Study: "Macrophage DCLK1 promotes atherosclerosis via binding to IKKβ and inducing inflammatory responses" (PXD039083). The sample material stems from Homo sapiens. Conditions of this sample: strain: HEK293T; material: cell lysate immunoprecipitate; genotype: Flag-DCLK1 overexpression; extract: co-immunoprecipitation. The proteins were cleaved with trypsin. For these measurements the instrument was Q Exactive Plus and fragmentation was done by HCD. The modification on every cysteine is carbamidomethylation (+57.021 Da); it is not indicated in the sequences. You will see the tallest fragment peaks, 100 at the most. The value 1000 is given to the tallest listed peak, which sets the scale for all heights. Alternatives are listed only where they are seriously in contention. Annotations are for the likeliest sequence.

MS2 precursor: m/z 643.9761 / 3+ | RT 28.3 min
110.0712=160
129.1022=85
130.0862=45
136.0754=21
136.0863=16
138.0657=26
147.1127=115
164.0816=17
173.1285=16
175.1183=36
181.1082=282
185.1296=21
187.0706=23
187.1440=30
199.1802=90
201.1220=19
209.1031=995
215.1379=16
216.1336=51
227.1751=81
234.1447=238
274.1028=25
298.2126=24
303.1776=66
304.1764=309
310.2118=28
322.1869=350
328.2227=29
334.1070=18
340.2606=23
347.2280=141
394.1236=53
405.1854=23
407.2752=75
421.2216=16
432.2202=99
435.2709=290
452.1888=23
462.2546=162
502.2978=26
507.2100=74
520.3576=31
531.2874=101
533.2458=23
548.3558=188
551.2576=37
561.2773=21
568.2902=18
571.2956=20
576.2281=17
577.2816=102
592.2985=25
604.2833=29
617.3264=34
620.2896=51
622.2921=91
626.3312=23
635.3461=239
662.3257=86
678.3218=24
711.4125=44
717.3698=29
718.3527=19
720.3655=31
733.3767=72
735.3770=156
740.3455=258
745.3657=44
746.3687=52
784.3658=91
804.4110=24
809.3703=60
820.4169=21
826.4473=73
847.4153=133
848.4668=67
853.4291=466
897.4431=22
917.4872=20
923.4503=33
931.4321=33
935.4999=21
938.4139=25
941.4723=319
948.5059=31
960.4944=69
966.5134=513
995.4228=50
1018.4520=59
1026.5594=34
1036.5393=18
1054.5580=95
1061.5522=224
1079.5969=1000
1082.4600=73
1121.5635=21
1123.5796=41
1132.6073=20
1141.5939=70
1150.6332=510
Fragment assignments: 110.07 [imm H], 175.12 [y1], 187.07 [b2], 303.18 [y2], 405.19 [y6²⁺], 432.22 [y3], 452.19 [b4], 531.29 [y4], 533.25 [b5-H2O], 551.26 [b5], 561.28 [b11²⁺], 604.28 [b6-H2O], 622.29 [b6], 662.33 [y5], 717.37 [b7-H2O], 718.35 [b7-NH3], 735.38 [b7], 745.37 [y6-CH4SO], 809.37 [y6], 848.47 [b8], 917.49 [b9-H2O], 931.43 [y8-CH4SO], 935.50 [b9], 938.41 [y7], 995.42 [y8], 1082.46 [y9], 1121.56 [b11]
Potential peptides:
- EGHQVALLSGEM[Oxidation]MVEQR (0.50)
- EGHQVALLSGEMM[Oxidation]VEQR (0.40)
Precursor neutral mass: 1928.906 Da